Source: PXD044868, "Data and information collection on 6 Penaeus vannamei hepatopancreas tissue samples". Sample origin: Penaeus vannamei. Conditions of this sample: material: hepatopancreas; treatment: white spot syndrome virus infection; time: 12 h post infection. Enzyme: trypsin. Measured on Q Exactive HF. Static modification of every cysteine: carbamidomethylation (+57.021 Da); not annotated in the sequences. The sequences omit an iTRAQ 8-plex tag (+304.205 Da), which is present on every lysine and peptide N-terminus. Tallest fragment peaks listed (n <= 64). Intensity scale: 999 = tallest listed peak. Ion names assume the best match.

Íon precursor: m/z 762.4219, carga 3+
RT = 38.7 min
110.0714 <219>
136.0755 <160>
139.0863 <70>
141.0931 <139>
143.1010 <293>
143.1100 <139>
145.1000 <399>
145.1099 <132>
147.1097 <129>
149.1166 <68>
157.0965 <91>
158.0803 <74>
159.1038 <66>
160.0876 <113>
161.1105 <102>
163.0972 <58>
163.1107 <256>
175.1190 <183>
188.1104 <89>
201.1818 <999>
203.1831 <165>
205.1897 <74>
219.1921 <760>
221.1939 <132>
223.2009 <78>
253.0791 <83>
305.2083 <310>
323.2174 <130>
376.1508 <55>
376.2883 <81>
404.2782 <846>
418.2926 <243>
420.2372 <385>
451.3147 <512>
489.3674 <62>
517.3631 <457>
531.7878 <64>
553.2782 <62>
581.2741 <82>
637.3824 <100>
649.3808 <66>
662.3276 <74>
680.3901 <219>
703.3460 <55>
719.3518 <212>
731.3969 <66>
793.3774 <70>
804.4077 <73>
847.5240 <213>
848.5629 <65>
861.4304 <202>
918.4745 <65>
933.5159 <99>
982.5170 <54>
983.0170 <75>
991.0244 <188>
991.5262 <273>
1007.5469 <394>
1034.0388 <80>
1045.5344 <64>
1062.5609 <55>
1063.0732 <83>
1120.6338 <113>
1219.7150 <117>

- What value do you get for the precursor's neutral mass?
  2284.244 Da, found by subtracting 1.00728 from the m/z and multiplying the difference by 3.

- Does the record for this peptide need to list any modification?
  No, none to report.

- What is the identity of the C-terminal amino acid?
  Lysine, K.

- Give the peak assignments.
  Imm-Y = 136.0755; b1 = 420.2372; y1 = 451.3147; b7(2+) = 531.7878; b10(2+) = 719.3518; b5 = 793.3774; b12(2+) = 804.4077; b13(2+) = 861.4304; y14(2+) = 933.5159; b7-17 = 1045.5344; b7 = 1062.5609

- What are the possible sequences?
  DGANMIRPYDVANIK, probability 99%